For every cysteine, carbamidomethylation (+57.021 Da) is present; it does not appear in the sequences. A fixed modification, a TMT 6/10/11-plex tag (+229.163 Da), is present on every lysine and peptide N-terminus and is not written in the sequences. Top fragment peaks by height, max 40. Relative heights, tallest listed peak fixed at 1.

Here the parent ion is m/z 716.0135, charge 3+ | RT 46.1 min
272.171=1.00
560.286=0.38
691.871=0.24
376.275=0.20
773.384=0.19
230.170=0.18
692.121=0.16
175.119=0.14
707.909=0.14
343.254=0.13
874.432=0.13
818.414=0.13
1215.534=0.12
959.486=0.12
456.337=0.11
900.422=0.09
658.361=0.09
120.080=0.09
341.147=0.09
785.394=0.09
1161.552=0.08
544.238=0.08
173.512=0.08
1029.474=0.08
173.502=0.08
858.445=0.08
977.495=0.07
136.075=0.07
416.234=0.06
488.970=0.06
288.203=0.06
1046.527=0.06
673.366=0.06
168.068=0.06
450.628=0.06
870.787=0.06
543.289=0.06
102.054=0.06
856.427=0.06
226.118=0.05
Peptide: NSEPQDEGELFQGVDPR
Conf.: secure
Modified residues: only the fixed ones | Elemental formula: C88[13C]4H141N24[15N]O34 | Intensity explained: 50% | Protein match: Neurosecretory protein VGF (VGF, O15240) | Location: 64-80 | Taxon: Homo sapiens | Order taken from the database: N1-E3, P4-Q5, G8-E9, F11-Q12, G13-D15
Ion assignments:
  102.054 E immonium
  120.080 F immonium
  175.119 y1
  226.118 int(PQ)
  230.170 tag ion
  272.171 y2
  341.147 int(PQD)
  543.289 y5
  560.286 b3
  785.394 b5
  818.414 y7
  900.422 b6
  1029.474 b7
  1215.534 b9

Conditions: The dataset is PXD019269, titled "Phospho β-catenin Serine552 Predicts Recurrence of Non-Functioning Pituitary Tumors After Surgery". Sample organism: Homo sapiens. Sample details: material: pituitary tumour tissue; clinical group: non-functioning pituitary tumour; extract: TiO2 phosphopeptide enrichment; tmt channels: non-invasive/non-recurrent (126), invasive (127, 129), recurrent (130); fraction: bRPLC fraction 2. Protease: trypsin. The instrument in this experiment was LTQ Orbitrap; ions were fragmented by HCD.